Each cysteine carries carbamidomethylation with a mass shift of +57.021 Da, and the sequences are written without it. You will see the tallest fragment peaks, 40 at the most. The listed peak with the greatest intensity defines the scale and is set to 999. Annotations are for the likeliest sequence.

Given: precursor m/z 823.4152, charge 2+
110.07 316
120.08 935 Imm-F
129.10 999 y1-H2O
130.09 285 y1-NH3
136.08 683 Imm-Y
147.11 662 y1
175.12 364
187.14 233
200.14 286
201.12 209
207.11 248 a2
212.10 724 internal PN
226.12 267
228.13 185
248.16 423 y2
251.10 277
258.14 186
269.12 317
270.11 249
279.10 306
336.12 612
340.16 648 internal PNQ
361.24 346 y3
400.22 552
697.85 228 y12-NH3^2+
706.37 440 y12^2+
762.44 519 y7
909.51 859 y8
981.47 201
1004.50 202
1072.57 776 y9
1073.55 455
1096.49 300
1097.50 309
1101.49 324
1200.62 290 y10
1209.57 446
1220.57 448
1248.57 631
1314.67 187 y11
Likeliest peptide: FSPNQYFTNSVLTK
Estimated probability: 0.99
Competing matches: nothing close
Formula: C76H112N18O23; Matched intensity: 55%; Cleavages seen: 9 of 13; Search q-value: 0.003; From protein: Nucleosome assembly protein NAP-1 (GEV33_010824, A0A8J6HDA7); Residues: 211-224; Precursor neutral mass: 1644.816 Da; Termini: one end was not made by the enzyme; Residues the ladder does not order: F1-S2, T8-V11

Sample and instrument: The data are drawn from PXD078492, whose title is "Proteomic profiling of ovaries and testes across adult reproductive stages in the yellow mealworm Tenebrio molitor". In terms of species, the sample is from Tenebrio molitor. Experimental condition: material: ovary; time: 1 days post-eclosion. Proteins were proteolysed with trypsin. Instrument = Q Exactive HF; fragmentation = HCD.